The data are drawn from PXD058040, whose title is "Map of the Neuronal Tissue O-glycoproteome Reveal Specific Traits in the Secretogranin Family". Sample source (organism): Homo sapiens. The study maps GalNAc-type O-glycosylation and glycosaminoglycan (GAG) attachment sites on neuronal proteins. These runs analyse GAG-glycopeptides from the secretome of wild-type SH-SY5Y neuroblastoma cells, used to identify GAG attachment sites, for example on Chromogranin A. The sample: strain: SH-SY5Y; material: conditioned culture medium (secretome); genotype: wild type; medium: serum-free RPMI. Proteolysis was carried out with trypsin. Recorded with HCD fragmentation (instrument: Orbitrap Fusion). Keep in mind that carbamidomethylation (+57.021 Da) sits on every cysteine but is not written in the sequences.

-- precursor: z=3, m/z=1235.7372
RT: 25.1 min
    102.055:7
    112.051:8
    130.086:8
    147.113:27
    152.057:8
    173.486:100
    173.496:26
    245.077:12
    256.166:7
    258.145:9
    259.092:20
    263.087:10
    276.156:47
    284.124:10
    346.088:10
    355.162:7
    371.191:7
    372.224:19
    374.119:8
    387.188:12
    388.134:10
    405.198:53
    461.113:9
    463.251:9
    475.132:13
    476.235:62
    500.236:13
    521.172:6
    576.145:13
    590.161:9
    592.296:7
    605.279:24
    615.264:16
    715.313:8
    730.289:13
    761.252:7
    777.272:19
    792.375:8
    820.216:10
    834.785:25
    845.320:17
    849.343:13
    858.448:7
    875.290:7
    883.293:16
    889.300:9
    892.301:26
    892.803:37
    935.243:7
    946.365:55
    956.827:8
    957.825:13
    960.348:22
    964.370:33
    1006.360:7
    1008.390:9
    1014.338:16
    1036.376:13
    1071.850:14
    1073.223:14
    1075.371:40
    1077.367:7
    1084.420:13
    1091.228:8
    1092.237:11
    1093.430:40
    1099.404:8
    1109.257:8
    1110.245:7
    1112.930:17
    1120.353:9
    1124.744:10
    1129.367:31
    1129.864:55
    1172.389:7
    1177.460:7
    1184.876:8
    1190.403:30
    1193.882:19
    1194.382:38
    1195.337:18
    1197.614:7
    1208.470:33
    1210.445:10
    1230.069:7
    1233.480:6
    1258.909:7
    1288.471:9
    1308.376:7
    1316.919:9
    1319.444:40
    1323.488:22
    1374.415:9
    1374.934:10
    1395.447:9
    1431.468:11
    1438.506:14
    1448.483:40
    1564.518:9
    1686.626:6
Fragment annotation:
imm. E 102.055
y1-NH3 130.086
y1 147.113
internal-DE 245.077
b3 256.166
y2-H2O 258.145
internal-EE 259.092
y2 276.156
internal-DDD 346.088
b4 371.191
internal-DEE 374.119
y3-H2O 387.188
y3 405.198
internal-DDDD 461.113
internal-DEDD 475.132
y4 476.235
b5 500.236
y5 605.279
b6 615.264
b7 730.289
y13^2 777.272
y14^2 834.785
b8 845.320
y7 849.343
y15-H2O^2 883.293
y15^2 892.301
y15^2 13C 892.803
y8 946.365
y16^2 956.827
b9 960.348
y17^2 1014.338
y18^2 1071.850
b10 1075.371
y9 1093.430
y19-H2O^2 1120.353
y19^2 1129.367
y19^2 13C 1129.864
b11-H2O 1172.389
y20-H2O^2 1184.876
b11 1190.403
y20^2 1193.882
y20^2 13C 1194.382
y10 1208.470
precursor-NH3^3 1230.069
b12 1319.444
y11 1323.488
y12 1438.506
b13 1448.483
Assignment: LAADEDDDDDDEEDDDEDDDDDDFD[Dehydrated]DEEAEEK (85%)
PTMs: dehydration on D25 | Chemical formula: C142H193N33O84 | Calculated mass: 3704.1845 Da | Error: +1.4 ppm | Cleavages seen: 28 of 31 | From protein: Nucleophosmin (NPM1, P06748) | Residues: 158-189 | Protein's organism: Homo sapiens | Neutral mass: 3704.190 Da | Order not shown by the fragments: L1-A3, D26-E27